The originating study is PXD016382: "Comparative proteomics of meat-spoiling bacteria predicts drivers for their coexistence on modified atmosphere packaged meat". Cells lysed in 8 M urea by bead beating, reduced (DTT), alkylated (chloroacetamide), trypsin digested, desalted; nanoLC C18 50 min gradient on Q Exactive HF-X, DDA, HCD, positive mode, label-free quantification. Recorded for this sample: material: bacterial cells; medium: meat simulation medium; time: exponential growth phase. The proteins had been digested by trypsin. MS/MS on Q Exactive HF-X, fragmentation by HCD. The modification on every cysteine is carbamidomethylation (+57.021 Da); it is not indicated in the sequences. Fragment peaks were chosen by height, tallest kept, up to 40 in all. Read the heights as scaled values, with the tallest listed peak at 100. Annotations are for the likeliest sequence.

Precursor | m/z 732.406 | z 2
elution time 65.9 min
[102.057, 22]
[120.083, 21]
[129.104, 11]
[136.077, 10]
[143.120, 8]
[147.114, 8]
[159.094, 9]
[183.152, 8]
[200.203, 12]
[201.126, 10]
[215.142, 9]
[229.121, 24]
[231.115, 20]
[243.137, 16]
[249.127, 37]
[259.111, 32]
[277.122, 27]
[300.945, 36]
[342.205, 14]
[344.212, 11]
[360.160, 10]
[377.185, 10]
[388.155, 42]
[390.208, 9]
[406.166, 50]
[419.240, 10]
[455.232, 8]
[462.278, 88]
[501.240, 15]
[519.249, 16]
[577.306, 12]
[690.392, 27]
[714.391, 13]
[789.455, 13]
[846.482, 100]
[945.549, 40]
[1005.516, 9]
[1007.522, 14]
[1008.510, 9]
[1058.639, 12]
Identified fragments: 147.114 [y1 +K], 462.278 [y4 +PFA], 577.306 [y5 +D], 690.392 [y6 +L], 789.455 [y7 +V], 846.482 [y8 +G], 945.549 [y9 +V], 1058.639 [y10 +L], 277.122 [b2 +EF], 406.166 [b3 +E], 519.249 [b4 +L], 129.104 [y1-18], 201.126 [y2-17], 259.111 [b2-18], 388.155 [b3-18], 501.240 [b4-18], 102.057 [a1], 249.127 [a2], 215.142 [int EL-28], 229.121 [int LD], 243.137 [int EL], 342.205 [int ELV], 360.160 [int DPF], 390.208 [int FEL], 120.083 [imm F]
Putative peptide: EFELVGVLDPFAK - high
Modifications: none
Theoretical neutral mass: 1462.7708 Da
Explained intensity: 78%
Bond coverage: 9 of 12
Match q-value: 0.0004
Source protein: 4-hydroxy-tetrahydrodipicolinate reductase (dapB, A0AAW9JVA2)
Taxon: Carnobacterium maltaromaticum
Order not shown by the fragments: E1-F2, P10-A12